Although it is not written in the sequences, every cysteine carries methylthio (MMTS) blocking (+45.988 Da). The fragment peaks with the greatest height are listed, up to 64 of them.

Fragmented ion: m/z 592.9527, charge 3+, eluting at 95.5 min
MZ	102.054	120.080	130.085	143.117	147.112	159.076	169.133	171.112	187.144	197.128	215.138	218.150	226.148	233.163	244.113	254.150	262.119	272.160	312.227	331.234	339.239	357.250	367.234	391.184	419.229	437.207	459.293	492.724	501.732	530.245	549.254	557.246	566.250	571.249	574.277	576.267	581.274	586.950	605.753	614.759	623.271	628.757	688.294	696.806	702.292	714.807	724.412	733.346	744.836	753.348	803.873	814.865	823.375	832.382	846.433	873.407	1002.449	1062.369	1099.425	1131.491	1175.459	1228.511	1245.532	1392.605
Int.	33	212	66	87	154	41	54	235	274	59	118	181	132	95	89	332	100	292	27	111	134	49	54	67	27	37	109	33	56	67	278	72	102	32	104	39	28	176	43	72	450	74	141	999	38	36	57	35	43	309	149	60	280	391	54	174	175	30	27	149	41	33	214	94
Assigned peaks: 102.054 [E immonium]; 120.080 [F immonium]; 130.085 [y1-NH3]; 143.117 [a2]; 147.112 [y1]; 159.076 [internal-GT]; 171.112 [b2]; 187.144 [internal-TL-CO]; 197.128 [internal-TL-H2O]; 215.138 [internal-TL]; 218.150 [y2]; 254.150 [b3-H2O]; 262.119 [internal-FN]; 272.160 [b3]; 331.234 [y3]; 367.234 [b4-H2O]; 419.229 [internal-GTLF]; 437.207 [y7++]; 459.293 [y4]; 492.724 [y8-H2O++]; 501.732 [y8++]; 557.246 [y9-H2O++]; 566.250 [y9++]; 586.950 [precursor-H2O+++]; 614.759 [y10-NH3++]; 623.271 [y10++]; 688.294 [y11-NH3++]; 696.806 [y11++]; 714.807 [b12-H2O++]; 724.412 [y6]; 744.836 [y12-NH3++]; 753.348 [y12++]; 803.873 [y13++]; 823.375 [y14-H2O++]; 832.382 [y14++]; 873.407 [y7]; 1002.449 [y8]; 1131.491 [y9]; 1228.511 [y10-NH3]; 1245.532 [y10]; 1392.605 [y11]
Rank 1: LGTLFNEECQHQLAK
Confidence in the match: secure, 99%
Modified residues: only the fixed ones; Formula: C76H121N21O24S2; Precursor mass error: +1.6 ppm; Share of listed intensity explained: 81%; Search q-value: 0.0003; Protein's organism: Heligmosomoides polygyrus; Measured neutral mass: 1775.836 Da; Order not fixed by the main ion series: Q10-H11

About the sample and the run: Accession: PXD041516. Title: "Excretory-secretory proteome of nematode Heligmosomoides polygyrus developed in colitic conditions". In terms of species, the sample is from Heligmosomoides polygyrus bakeri. Sample conditions: material: excretory-secretory products; time: L4 stage (6 days post infection). Digestion of the proteins employed trypsin. Source instrument: LTQ Orbitrap Elite.